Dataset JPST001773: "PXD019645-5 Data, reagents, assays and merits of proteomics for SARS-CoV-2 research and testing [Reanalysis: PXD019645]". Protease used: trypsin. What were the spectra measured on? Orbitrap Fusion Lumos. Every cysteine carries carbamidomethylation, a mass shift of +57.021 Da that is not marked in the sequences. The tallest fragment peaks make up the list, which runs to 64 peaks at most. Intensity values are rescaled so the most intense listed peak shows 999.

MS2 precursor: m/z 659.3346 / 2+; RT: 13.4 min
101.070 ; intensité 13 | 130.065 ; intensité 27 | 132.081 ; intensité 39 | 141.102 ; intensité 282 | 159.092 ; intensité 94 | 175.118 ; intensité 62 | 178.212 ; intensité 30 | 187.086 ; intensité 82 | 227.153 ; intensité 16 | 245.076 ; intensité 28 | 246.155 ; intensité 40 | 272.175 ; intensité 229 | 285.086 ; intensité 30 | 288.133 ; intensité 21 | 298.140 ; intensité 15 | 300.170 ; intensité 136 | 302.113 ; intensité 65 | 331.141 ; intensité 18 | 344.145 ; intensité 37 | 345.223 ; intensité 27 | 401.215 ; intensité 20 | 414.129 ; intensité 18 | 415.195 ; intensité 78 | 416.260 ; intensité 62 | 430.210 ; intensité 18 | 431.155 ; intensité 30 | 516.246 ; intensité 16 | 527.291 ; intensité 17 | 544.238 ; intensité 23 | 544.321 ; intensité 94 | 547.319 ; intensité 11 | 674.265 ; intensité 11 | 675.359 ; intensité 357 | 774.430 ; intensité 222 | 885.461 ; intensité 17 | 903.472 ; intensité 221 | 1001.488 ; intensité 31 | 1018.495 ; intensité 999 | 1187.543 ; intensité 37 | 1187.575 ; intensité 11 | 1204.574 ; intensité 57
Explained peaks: y1 at 175.12 | y2 at 246.16 | y3 at 345.22 | y4 at 416.26 | y5 at 544.32 | y6 at 675.36 | y7 at 774.43 | y8 at 903.47 | y9 at 1018.50 | y10 at 1204.57 | b2 at 300.17 | b3 at 415.20 | b4 at 544.24 | y5-NH3 at 527.29 | y8-H2O at 885.46 | y10-NH3 at 1187.54 | a2 at 272.18 | a4 at 516.25 | internal-DE at 245.08 | internal-WD at 302.11 | internal-MQA at 331.14 | internal-DEV at 344.15 | internal-VMQA at 430.21 | internal-WDE at 431.16 | immonium Q at 101.07 | immonium W at 159.09
Likeliest peptide: LWDEVMQAVAR, 99%
Mods: none
Precursor error: -0.0 ppm
Cleavages seen: 10 of 10
Measured neutral mass: 1316.655 Da